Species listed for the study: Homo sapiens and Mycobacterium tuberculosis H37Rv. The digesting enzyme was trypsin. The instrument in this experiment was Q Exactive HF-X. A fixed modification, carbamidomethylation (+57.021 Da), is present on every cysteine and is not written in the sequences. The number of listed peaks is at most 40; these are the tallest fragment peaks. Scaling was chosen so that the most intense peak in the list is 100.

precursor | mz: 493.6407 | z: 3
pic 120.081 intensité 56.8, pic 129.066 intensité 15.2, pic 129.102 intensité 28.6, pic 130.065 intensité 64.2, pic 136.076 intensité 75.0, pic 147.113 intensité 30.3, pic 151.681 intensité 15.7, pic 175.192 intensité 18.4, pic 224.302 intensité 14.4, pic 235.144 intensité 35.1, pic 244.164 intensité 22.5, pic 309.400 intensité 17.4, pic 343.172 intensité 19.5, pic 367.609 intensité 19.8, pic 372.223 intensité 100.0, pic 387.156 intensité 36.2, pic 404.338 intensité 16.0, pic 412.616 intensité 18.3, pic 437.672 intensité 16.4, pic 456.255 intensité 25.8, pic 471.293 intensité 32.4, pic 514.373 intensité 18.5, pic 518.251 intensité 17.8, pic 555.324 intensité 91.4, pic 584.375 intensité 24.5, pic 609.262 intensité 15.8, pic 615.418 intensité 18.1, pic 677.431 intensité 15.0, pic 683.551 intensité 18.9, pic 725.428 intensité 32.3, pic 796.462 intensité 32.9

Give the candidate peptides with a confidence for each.
RADLVIGAVLVPGAK
Reliability: high
Alternative assignments: none

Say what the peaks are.
y4+ 372.223 | b5+ 555.324 | b8+ 796.462 | y5+ 471.293 | b7+ 725.428 | y1+ 147.113 | y1-H2O+ 129.102 | b4+ 456.255 | y6+ 584.375 | b3+ 343.172 | internal GA 129.066

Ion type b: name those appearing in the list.
b3, b4, b5, b7 and b8.

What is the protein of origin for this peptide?
Alanine dehydrogenase (ald, P9WQB1, Mycobacterium tuberculosis), residues 231 to 245.

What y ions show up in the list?
y1, y4, y5 and y6.

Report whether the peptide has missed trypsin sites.
1, on the C-terminal side of R1.